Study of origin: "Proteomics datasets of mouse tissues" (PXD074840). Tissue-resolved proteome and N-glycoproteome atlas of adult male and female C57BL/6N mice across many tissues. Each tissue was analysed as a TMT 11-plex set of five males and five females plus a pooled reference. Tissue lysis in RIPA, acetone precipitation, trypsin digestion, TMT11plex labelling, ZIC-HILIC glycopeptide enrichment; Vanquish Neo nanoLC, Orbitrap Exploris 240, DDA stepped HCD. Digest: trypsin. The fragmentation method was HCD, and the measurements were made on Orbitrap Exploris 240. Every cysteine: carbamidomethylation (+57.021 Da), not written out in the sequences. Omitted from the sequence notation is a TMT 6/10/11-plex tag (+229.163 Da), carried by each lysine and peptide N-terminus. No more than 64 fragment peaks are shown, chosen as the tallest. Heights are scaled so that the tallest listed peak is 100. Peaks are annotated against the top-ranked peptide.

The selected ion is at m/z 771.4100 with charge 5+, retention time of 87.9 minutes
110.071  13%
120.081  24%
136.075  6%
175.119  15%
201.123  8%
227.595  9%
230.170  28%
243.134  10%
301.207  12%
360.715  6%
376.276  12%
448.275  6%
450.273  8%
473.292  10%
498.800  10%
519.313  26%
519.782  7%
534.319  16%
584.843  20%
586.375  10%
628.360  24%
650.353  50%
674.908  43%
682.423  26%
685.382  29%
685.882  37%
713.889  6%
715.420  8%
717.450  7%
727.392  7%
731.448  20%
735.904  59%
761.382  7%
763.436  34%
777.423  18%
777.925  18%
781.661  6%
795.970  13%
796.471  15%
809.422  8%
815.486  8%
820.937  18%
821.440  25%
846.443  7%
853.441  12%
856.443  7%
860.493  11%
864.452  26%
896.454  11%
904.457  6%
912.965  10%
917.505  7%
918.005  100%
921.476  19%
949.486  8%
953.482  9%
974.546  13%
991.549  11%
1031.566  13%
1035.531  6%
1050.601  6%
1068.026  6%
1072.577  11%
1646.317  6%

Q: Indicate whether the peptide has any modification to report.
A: Yes. To be listed: oxidation on M17.

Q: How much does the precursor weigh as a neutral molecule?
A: By the relation M = (m/z − 1.00728) × 5, M is 3852.014 Da.

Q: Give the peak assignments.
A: [(918.005, "b12^2"), (735.904, "y14^2"), (650.353, "b4"), (674.908, "b8^2"), (685.882, "y13^2 13C"), (763.436, "b5"), (685.382, "y13^2"), (230.170, "intact tag"), (519.313, "b3"), (682.423, "y6"), (864.452, "y17-CH4SO^2"), (120.081, "immonium F"), (628.360, "y12^2"), (731.448, "b9^2"), (584.843, "y11^2"), (921.476, "y18-CH4SO^2"), (777.925, "y15-CH4SO^2 13C"), (777.423, "y15-CH4SO^2"), (534.319, "y10^2"), (796.471, "b10^2 13C"), (175.119, "y1"), (974.546, "b13^2"), (1031.566, "b14^2"), (795.970, "b10^2"), (301.207, "b1"), (896.454, "y17^2"), (860.493, "b11^2"), (991.549, "b7"), (243.134, "internal LE"), (498.800, "y9^2"), (473.292, "internal DK"), (586.375, "internal IDK"), (953.482, "y18^2"), (809.422, "y15^2"), (201.123, "internal VT"), (715.420, "internal DKLE"), (727.392, "y14-NH3^2"), (448.275, "b2"), (1050.601, "y10-NH3")]

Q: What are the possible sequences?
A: AFAMIIDKLEEDINSSM[Oxidation]TNSTAASRPPVTLR
Posterior probability: 0.99
Also possible: none found